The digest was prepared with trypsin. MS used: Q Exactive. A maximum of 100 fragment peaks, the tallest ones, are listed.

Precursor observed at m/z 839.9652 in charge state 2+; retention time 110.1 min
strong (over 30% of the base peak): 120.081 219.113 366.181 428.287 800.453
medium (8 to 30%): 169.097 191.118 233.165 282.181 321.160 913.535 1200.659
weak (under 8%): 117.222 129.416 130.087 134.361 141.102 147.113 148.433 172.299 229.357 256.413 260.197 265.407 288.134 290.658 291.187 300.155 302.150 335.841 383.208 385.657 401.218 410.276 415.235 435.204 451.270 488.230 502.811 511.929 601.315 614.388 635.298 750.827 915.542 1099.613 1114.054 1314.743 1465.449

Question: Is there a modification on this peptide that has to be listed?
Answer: No, there is none to report.

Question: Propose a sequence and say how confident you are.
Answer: FAFITWIGESVPALK
Posterior probability: 99%
Runners-up: nothing close

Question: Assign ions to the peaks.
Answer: 428.287 [y_4]; 120.081 [imm. F]; 219.113 [b_2]; 800.453 [y_8]; 366.181 [b_3]; 1200.659 [y_11]; 191.118 [a_2]; 282.181 [internal-PAL]; 169.097 [internal-PA]; 913.535 [y_9]; 260.197 [y_2]; 1099.613 [y_10]; 614.388 [y_6]; 401.218 [internal-ITW]; 147.113 [y_1]; 300.155 [internal-IGE]; 410.276 [y_4-H2O]; 383.208 [internal-ITW-H2O]; 141.102 [internal-PA-CO]; 130.087 [y_1-NH3]; 288.134 [internal-TW]

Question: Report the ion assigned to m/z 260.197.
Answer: m/z 260.197 corresponds to y_2, i.e. the last 2 residues (LK), charge 1+.

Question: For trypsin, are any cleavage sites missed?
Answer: No site was missed.

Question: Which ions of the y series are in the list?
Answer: y1, y2, y4, y6, y8, y9, y10 and y11.